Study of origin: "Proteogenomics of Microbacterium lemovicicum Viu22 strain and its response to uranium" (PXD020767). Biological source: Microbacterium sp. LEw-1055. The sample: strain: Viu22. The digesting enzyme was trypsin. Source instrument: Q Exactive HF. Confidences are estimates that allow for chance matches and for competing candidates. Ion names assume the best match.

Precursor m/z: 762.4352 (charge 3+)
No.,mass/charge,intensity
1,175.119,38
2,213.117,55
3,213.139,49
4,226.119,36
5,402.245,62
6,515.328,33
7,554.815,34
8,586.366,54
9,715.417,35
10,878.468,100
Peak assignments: 175.119 = y1; 402.245 = y4; 515.328 = y5; 586.366 = y6; 715.417 = y7; 878.468 = y8; 226.119 = PGA internal
Call: KVSVIGLPGALTAAEYEALGVAR (confidence 0.90)
Modifications: none
Precursor mass error: +2.0 ppm
Bonds covered: 6 of 22
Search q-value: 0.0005
Residues the ladder does not order: K1-E15, G20-A22